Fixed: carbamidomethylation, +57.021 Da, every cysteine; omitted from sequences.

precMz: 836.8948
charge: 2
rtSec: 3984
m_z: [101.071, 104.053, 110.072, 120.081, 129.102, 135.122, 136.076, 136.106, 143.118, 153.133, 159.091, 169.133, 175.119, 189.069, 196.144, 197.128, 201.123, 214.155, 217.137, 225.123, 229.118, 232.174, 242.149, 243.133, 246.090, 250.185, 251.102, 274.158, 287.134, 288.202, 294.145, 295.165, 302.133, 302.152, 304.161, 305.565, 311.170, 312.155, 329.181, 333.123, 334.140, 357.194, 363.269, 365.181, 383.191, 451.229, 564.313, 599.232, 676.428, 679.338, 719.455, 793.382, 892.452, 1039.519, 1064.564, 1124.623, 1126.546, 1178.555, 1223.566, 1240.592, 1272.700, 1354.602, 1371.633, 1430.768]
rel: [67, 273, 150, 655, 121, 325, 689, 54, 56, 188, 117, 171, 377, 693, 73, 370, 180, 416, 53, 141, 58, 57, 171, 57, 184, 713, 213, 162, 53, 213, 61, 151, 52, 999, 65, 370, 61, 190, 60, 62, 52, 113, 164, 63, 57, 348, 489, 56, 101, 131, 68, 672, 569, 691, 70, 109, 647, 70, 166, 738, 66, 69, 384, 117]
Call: MGIMNSFVNDIFER
Probability correct: 0.99
Modifications: none; Precursor error: +0.1 ppm; Termini: one end was not made by the enzyme; Order taken from the database: M1-G2
Fragment matches:
104.053	imm. M
120.081	imm. F
175.119	y1
189.069	b2
201.123	internal DI-CO
229.118	internal DI
246.090	internal MN
274.158	a3
287.134	y2-NH3
302.152	b3
304.161	y2
333.123	internal MNS
451.229	y3
564.313	y4
679.338	y5
793.382	y6
892.452	y7
1039.519	y8
1126.546	y9
1223.566	y10-NH3
1240.592	y10
1354.602	y11-NH3
1371.633	y11

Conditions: The sample derives from Mus musculus. Proteolytic enzyme: trypsin. Spectra were acquired by HCD fragmentation.